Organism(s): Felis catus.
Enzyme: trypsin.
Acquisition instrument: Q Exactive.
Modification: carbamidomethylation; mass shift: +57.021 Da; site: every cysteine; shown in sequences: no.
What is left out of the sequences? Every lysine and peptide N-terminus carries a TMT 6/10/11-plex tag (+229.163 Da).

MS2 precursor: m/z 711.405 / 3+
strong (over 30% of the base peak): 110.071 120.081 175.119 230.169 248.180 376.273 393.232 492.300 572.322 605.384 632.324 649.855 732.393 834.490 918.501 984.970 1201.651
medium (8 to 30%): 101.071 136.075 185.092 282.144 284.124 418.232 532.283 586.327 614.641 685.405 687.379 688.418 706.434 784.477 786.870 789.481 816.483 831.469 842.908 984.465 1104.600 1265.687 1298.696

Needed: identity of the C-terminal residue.
It is arginine (R).

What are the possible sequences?
YVLTQPPSVSVSLGQTAR (99%)

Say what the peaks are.
mz,ion
101.071,imm Q
136.075,imm Y
175.119,y1
185.092,internal PS
230.169,cleaved tag
282.144,internal PPS
393.232,b1
492.300,b2
532.283,y5
605.384,b3
649.855,y13++
688.418,b4-H2O
706.434,b4
732.393,y7
816.483,b5-H2O
831.469,y8
834.490,b5
918.501,y9
1104.600,y11
1201.651,y12
1298.696,y13

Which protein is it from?
Ig-like domain-containing protein (A0ABI7YVX6), residues 21 to 38.

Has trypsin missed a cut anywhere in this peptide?
Zero.

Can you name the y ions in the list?
y1, y5, y7, y8, y9, y11, y12 and y13.

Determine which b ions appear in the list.
b1, b2, b3, b4 and b5.